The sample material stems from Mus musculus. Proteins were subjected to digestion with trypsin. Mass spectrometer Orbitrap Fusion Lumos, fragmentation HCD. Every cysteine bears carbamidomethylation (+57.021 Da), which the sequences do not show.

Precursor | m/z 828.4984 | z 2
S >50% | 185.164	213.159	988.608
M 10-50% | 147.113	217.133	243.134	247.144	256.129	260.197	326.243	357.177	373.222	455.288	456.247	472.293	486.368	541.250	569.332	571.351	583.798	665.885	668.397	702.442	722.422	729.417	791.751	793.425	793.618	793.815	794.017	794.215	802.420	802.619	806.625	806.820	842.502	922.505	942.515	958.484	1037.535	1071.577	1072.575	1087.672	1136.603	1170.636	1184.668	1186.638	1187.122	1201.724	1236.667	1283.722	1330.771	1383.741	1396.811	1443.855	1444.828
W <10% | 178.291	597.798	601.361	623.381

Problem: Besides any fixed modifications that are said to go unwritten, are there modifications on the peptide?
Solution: No, none.

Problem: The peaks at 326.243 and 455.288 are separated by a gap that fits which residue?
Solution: It works out to 129.045, which fits glutamate (E) (residue mass 129.043).

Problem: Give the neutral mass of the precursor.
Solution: (m/z − 1.00728) × 2 = 1654.982 Da.

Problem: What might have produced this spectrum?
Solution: VIIENVGTKSELIIK
Estimated confidence: 0.99
Not ruled out: none in contention

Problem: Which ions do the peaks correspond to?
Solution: y1 147.11, a2 185.16, b2 213.16, IE internal 243.13, y2 260.20, b3 326.24, IEN internal 357.18, b4 455.29, IENV internal 456.25, y4 486.37, b5 569.33, y11++ 601.36, y12++ 665.89, b6 668.40, y6 702.44, y13++ 722.42, y9 988.61, y10 1087.67, b11 1170.64, y11 1201.72, b12 1283.72, y12 1330.77, b13 1396.81, y13 1443.86

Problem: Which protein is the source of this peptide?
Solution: Titin (Ttn, A2ASS6), residues 16939 to 16953.

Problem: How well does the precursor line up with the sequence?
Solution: theoretical_mz=828.5007; error=-2.8 ppm.